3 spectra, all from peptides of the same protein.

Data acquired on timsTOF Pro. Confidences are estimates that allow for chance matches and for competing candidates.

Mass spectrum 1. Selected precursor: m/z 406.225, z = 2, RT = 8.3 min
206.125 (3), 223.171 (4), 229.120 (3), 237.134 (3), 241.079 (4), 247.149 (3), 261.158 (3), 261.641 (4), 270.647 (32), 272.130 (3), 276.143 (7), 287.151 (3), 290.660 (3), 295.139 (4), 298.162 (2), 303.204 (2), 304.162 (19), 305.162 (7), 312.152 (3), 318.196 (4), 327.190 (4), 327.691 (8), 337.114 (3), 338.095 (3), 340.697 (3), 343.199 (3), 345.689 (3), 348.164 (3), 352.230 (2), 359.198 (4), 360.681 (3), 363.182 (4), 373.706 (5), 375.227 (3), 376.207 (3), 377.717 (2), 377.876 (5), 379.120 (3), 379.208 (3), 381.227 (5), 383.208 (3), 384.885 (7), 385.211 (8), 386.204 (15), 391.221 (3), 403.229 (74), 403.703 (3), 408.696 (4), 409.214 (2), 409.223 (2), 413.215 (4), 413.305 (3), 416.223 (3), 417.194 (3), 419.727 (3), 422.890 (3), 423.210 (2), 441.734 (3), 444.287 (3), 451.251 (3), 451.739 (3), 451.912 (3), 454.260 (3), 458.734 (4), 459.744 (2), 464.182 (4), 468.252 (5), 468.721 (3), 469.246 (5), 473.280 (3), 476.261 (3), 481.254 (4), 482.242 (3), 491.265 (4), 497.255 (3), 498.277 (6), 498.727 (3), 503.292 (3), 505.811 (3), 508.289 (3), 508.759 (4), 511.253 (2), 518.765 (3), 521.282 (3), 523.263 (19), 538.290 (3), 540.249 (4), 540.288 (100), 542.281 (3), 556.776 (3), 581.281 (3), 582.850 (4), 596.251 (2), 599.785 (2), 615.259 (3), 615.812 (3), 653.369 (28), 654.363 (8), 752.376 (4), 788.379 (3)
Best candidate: GTIHVER
Estimated probability: 99%
Runners-up: none
Peaks accounted for: 229.120 = internal VE | 237.134 = internal HV | 261.641 = y4-H2O^2+ | 270.647 = y4^2+ | 304.162 = y2 | 327.190 = y5^2+ | 377.717 = y6^2+ | 381.227 = a4 | 386.204 = y3-NH3 | 403.229 = y3 | 409.223 = b4 | 508.289 = b5 | 523.263 = y4-NH3 | 540.288 = y4 | 653.369 = y5

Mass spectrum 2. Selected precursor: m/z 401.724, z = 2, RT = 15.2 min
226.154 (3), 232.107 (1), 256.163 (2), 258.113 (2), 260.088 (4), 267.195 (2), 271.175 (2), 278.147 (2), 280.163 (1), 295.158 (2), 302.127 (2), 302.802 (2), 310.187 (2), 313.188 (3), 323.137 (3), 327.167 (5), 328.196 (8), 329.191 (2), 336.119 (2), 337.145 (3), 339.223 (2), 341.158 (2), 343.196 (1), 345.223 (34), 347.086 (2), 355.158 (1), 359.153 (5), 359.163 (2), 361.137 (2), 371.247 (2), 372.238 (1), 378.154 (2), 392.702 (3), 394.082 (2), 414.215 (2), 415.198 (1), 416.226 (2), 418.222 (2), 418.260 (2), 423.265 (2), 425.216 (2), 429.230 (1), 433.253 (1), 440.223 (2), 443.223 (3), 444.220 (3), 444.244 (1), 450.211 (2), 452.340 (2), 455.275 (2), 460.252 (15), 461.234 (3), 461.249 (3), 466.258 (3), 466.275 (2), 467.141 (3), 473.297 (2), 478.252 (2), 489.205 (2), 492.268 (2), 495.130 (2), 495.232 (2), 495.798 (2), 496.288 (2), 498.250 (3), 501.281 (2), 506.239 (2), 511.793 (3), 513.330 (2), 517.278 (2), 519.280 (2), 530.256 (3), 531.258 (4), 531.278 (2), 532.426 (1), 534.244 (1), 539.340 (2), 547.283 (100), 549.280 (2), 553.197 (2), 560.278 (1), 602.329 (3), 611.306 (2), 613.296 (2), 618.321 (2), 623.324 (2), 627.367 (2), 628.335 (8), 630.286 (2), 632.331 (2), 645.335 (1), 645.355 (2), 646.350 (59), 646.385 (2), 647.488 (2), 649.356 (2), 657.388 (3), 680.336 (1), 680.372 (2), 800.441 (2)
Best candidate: GVVSDGLR
Estimated probability: 99%
Runners-up: none
Peaks accounted for: 256.163 = b3 | 260.088 = internal SDG | 271.175 = y2-NH3 | 328.196 = y3-NH3 | 343.196 = b4 | 345.223 = y3 | 359.153 = internal VSDG | 443.223 = y4-NH3 | 460.252 = y4 | 530.256 = y5-NH3 | 547.283 = y5 | 628.335 = b7 | 646.350 = y6

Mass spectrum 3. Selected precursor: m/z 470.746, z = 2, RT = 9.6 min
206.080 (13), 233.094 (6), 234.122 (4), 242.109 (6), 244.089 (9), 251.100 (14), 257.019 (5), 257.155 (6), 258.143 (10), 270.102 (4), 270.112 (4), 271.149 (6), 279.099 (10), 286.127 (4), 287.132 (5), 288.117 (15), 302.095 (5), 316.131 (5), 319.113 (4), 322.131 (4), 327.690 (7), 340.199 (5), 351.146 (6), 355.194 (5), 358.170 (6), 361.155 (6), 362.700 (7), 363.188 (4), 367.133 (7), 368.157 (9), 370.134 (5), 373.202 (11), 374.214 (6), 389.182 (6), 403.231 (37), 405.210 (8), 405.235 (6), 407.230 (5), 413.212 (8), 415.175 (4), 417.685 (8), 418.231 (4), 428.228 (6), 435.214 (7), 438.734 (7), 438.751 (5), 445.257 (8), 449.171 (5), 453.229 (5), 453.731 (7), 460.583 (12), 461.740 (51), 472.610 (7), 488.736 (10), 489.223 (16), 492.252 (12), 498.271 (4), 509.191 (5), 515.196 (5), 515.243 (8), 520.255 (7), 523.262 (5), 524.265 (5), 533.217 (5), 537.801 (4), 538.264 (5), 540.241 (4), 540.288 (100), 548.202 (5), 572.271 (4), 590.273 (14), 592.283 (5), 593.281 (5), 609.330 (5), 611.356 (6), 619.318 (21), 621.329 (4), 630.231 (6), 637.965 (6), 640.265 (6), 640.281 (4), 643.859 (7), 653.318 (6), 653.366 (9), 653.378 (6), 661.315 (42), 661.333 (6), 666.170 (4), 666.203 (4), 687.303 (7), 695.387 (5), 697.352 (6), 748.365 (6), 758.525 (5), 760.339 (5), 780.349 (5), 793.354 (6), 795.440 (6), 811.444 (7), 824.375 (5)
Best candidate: EGTIHVER
Estimated probability: 95%
Runners-up: none
Peaks accounted for: 270.112 = b3-H2O | 287.132 = y2-NH3 | 288.117 = b3 | 403.231 = y3 | 461.740 = p-H2O^2+ | 520.255 = b5-H2O | 523.262 = y4-NH3 | 538.264 = b5 | 540.288 = y4 | 619.318 = b6-H2O | 653.378 = y5 | 748.365 = b7-H2O | 811.444 = y7

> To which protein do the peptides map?
Late embryogenesis abundant protein At3g53040 (LOC101492177, A0A1S3E2A8, Cicer arietinum).

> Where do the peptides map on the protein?
GVVSDGLR (282-289), EGTIHVER (304-311), GTIHVER (305-311).

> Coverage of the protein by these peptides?
The peptides cover 16 of the 316 residues, i.e. 5%.